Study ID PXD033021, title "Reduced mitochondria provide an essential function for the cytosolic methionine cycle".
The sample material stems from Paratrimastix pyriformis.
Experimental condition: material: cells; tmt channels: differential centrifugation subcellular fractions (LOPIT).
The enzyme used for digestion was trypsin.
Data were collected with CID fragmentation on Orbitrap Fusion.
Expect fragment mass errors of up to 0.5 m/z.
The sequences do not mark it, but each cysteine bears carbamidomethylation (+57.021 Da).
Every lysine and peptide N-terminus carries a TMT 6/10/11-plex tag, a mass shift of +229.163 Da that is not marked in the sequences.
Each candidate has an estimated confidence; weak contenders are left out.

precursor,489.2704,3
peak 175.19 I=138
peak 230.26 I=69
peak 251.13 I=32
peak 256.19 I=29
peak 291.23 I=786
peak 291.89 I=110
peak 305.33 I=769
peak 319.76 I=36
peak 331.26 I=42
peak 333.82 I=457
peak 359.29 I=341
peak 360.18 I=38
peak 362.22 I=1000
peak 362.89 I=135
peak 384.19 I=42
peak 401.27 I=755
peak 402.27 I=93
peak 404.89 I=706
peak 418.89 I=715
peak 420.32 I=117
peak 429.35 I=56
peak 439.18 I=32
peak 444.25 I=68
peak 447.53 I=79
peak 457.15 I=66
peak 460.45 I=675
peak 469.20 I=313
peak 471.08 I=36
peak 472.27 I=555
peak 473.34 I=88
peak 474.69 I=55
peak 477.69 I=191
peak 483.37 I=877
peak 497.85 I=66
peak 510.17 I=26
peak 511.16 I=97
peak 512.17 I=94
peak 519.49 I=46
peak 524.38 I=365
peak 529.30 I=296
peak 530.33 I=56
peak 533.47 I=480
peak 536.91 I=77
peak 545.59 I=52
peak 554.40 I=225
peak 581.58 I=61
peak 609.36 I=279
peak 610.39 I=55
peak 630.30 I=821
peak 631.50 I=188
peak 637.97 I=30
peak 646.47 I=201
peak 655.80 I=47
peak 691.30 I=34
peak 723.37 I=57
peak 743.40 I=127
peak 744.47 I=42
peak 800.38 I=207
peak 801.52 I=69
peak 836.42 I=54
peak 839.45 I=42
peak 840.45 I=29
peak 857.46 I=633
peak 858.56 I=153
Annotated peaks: 175.19 y1, 305.33 b3²⁺, 331.26 a1, 333.82 b4²⁺, 359.29 b1, 360.18 b1 M+1, 362.22 b5²⁺, 384.19 y3-NH3, 401.27 y3, 402.27 y3 M+1, 418.89 b6²⁺, 420.32 y8-H2O²⁺, 429.35 y8²⁺, 444.25 a2, 460.45 b7-H2O²⁺, 469.20 b7²⁺, 472.27 b2, 473.34 b2 M+1, 483.37 p-H2O³⁺, 497.85 y9²⁺, 524.38 b8-H2O²⁺, 529.30 y4, 530.33 y4 M+1, 533.47 b8²⁺, 554.40 y10²⁺, 609.36 b3, 610.39 b3 M+1, 630.30 y5, 646.47 b10²⁺, 723.37 b5, 743.40 y6, 744.47 y6 M+1, 800.38 y7, 801.52 y7 M+1, 836.42 b6, 839.45 y8-H2O, 857.46 y8, 858.56 y8 M+1
Best hit: ELHGGLTQPER (confidence 0.99)
Modifications: only the fixed ones
Chemical formula: C60[13C]4H105N18[15N]O20
Calculated monoisotopic mass: 1464.7888 Da
Precursor error: +0.4 ppm
Share of listed intensity explained: 78%
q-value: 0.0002
Taxon: Paratrimastix pyriformis
Residues the ladder does not order: P9-E10